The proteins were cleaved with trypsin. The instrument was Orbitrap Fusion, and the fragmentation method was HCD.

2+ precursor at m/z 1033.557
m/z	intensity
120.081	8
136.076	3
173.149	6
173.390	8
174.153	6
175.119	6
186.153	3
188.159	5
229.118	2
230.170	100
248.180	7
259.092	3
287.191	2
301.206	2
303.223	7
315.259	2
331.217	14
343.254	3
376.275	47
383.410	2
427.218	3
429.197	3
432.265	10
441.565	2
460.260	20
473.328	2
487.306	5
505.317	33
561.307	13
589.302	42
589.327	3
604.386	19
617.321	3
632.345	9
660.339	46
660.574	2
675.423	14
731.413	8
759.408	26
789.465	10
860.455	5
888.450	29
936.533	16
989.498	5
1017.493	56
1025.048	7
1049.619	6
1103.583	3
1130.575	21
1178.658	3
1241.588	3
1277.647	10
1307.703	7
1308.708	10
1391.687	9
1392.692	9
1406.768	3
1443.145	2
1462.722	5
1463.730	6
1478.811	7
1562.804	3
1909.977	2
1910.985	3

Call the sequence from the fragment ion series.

The neutral mass calculated from the precursor m/z 1033.557 and charge 2+ is 2065.099 Da.

y series | from C-terminus | start H2O + H+ (19.018):
y1 376.275: +357.257 = K(+229.16)
y2 505.317: +129.042 = E
y3 604.386: +99.069 = V
y4 675.423: +71.037 = A
y5 789.465: +114.042 = N
y6 936.533: +147.068 = F
y7 1049.619: +113.086 = L/I
y8 1178.658: +129.039 = E
y9 1307.703: +129.045 = E
y10 1406.768: +99.065 = V
Between the last y ion and the whole peptide (MH+): 659.34 = a gap, not read here

b-ion series, N-terminus onward, starting at 1.007 (a proton):
b1 331.217: +330.210 = T with the terminal +229.16
b2 460.260: +129.043 = E
b3 589.302: +129.042 = E
b4 660.339: +71.037 = A
b5 759.408: +99.069 = V
b6 888.450: +129.042 = E
b7 1017.493: +129.043 = E
b8 1130.575: +113.082 = L/I
b9 1277.647: +147.072 = F
b10 1391.687: +114.040 = N
b11 1462.722: +71.035 = A
Final b -> MH+ less water: 585.37 = a gap, not read here

It matches [TMT6plex]-TEEAVEEIFNAVEK[TMT6plex], which is 2065.098 Da by calculation. Note that the steps do not separate L from I.

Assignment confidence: secure, 99%
Annotation:
376.275,y1
505.317,y2
604.386,y3
675.423,y4
789.465,y5
936.533,y6
1049.619,y7
1178.658,y8
1307.703,y9
1406.768,y10
331.217,b1
460.260,b2
589.302,b3
660.339,b4
759.408,b5
888.450,b6
1017.493,b7
1130.575,b8
1277.647,b9
1391.687,b10
1462.722,b11
487.306,y2-H2O
303.223,a1
432.265,a2
561.307,a3
632.345,a4
731.413,a5
860.455,a6
989.498,a7
1025.048,precursor-NH3++
229.118,int VE
259.092,int EE
429.197,int EEAV
120.081,imm. F
230.170,cleaved tag
1308.708,y9 M+1
1392.692,b10 M+1
1463.730,b11 M+1